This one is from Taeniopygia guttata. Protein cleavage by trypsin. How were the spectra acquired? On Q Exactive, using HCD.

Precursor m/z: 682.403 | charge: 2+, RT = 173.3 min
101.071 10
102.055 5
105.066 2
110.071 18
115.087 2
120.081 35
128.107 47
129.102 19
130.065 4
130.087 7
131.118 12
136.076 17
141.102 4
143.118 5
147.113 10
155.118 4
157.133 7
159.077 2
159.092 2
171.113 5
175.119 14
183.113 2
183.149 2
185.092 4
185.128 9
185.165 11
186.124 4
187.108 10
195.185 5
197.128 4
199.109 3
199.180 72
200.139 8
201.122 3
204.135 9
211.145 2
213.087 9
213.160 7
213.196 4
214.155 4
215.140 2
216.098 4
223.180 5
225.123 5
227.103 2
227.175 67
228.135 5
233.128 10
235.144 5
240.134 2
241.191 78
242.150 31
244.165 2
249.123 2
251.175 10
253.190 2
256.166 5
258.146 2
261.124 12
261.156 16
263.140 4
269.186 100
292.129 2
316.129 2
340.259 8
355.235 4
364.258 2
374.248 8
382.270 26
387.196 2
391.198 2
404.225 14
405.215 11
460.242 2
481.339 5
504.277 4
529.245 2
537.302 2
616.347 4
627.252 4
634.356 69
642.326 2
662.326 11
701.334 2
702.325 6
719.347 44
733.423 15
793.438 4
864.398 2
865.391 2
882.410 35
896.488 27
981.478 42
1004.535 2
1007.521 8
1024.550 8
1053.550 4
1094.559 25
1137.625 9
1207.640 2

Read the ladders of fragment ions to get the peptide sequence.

The precursor appears at m/z 682.403 with charge 2+; its neutral mass is 1362.791 Da.

y series from the C-terminal end, starting value H2O + H+ (19.018):
y1 147.113: +128.095 = K
y2 204.135: +57.022 = G
y3 261.156: +57.021 = G
y5 537.302: +276.146 = possibly L/I + Y (order not shown)
y6 634.356: +97.054 = P
y7 733.423: +99.067 = V
y8 896.488: +163.065 = Y
y9 1024.550: +128.062 = Q
y10 1137.625: +113.075 = L/I
Between the last y ion and the whole peptide (MH+): 226.17 = a gap consistent with L/I + L/I

We read the b series from the N-terminus, starting from a proton (1.007):
b2 227.175: +226.168 = a gap consistent with L/I + L/I
b3 340.259: +113.084 = L/I

Together the steps give {226.168}LQYVP{276.146}GGK, with each open stretch written as its mass. I and L are not distinguished.

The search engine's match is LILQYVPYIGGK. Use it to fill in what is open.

226.168 = LI (calculated 226.168)
276.146 = YI (calculated 276.147)
The whole peptide comes to 1362.791 Da, against 1362.791 measured.

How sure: 99%
Peak labels: {"147.11": "y1 +K", "204.14": "y2 +G", "261.16": "y3 +G", "537.30": "y5 +YI", "634.36": "y6 +P", "733.42": "y7 +V", "896.49": "y8 +Y", "1024.55": "y9 +Q", "1137.63": "y10 +L", "227.18": "b2 +LI", "340.26": "b3 +L", "129.10": "y1-H2O", "130.09": "y1-NH3", "186.12": "y2-H2O", "187.11": "y2-NH3", "1007.52": "y9-NH3", "199.18": "a2", "228.14": "int IGG", "355.24": "int ILQ", "391.20": "int QYV", "405.22": "int LQY", "101.07": "imm Q", "136.08": "imm Y"}